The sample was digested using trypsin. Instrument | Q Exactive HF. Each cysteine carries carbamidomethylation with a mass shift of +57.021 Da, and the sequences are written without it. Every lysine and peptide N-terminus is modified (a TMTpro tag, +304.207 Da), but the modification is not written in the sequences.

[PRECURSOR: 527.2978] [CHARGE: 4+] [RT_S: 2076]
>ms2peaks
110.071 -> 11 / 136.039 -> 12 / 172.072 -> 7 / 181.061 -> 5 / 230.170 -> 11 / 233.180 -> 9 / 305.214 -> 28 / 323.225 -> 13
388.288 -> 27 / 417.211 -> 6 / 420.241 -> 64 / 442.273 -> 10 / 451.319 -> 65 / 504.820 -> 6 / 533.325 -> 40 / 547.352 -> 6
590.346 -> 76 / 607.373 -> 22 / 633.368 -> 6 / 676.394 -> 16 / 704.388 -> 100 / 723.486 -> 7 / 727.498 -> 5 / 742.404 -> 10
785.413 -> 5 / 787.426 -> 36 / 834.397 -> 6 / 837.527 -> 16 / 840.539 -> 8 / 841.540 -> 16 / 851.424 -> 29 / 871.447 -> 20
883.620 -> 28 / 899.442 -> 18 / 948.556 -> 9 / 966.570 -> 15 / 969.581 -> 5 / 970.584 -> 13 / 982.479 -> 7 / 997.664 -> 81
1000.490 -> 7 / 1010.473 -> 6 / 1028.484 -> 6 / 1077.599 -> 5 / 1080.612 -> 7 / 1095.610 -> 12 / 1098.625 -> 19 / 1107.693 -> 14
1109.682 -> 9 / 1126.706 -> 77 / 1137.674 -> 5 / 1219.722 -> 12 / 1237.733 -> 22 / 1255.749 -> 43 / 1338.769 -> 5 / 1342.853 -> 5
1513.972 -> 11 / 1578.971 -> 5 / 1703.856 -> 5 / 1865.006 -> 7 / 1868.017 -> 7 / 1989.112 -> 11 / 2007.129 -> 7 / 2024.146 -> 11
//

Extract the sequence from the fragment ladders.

Since the precursor at m/z 527.2978 has charge 4+, its neutral mass is 2105.162 Da.

The y ions, taken from the C-terminus, build up from water plus a proton (19.018):
y1 451.319: +432.301 = K(+304.21)
y2 883.620: +432.301 = K(+304.21)
y3 997.664: +114.044 = N
y4 1126.706: +129.042 = E
y5 1255.749: +129.043 = E
Spacing between the final y ion and MH+: 850.42 = an unresolved gap

b series, N-terminal end first, starting from the mass of a proton (1.007):
b1 420.241: +419.234 = D with the terminal +304.21
b2 533.325: +113.084 = L/I
b3 590.346: +57.021 = G
b4 704.388: +114.042 = N
b5 851.424: +147.036 = M(+15.99)

Matched peptide: DLGNM[Oxidation]EENKK. Calculated mass: 2105.161 Da. The steps do not tell L from I, so the letters chosen there are not shown by the ladders.

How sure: almost certain, 99%
Fragment matches: 172.07 (int. GN); 305.21 (whole tag); 420.24 (b1); 451.32 (y1); 533.33 (b2); 547.35 (int. NK); 590.35 (b3); 676.39 (a4); 704.39 (b4); 787.43 (y8++); 834.40 (b5-NH3); 851.42 (b5); 883.62 (y2); 997.66 (y3); 1109.68 (y4-NH3); 1126.71 (y4); 1237.73 (y5-H2O); 1255.75 (y5)